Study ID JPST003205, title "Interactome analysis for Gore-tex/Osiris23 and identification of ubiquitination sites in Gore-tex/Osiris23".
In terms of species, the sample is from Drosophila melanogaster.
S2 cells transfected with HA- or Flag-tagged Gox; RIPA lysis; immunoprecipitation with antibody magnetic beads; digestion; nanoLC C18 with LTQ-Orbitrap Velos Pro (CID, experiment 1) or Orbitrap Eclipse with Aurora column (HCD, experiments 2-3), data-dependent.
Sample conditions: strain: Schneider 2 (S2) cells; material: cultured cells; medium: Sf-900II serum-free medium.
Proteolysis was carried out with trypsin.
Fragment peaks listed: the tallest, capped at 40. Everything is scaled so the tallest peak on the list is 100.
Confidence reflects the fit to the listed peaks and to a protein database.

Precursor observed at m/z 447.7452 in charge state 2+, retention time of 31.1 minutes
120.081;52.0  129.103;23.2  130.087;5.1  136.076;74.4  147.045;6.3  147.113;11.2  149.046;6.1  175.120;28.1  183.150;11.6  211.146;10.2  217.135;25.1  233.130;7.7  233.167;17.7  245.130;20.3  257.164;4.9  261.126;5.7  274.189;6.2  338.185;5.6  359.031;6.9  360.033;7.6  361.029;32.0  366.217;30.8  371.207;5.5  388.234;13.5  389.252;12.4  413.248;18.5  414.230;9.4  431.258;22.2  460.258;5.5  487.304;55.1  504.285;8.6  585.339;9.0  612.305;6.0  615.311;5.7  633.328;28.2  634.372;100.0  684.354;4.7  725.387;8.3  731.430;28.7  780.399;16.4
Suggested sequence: YPFVNVR
Confidence: confident, 99%
Not ruled out: none
Modified residues: none
Molecular formula: C43H63N11O10
Error: -0.1 ppm
From protein: Fragile X messenger ribonucleoprotein 1 homolog (Fmr1, Q9NFU0)
Location: 41-47
Organism: Drosophila melanogaster
Residues the ladder does not order: none
Fragment assignments:
120.081;52.0[imm. F]  129.103;23.2[none]  130.087;5.1[none]  136.076;74.4[imm. Y]  147.045;6.3[none]  147.113;11.2[none]  149.046;6.1[none]  175.120;28.1[y1]  183.150;11.6[none]  211.146;10.2[none]  217.135;25.1[internal-PF-28]  233.130;7.7[a2]  233.167;17.7[none]  245.130;20.3[internal-PF]  257.164;4.9[y2-17]  261.126;5.7[b2]  274.189;6.2[y2]  338.185;5.6[none]  359.031;6.9[none]  360.033;7.6[none]  361.029;32.0[none]  366.217;30.8[y6^2]  371.207;5.5[y3-17]  388.234;13.5[y3]  389.252;12.4[none]  413.248;18.5[none]  414.230;9.4[none]  431.258;22.2[none]  460.258;5.5[internal-FVNV]  487.304;55.1[y4]  504.285;8.6[none]  585.339;9.0[none]  612.305;6.0[none]  615.311;5.7[none]  633.328;28.2[none]  634.372;100.0[y5]  684.354;4.7[none]  725.387;8.3[none]  731.430;28.7[y6]  780.399;16.4[none]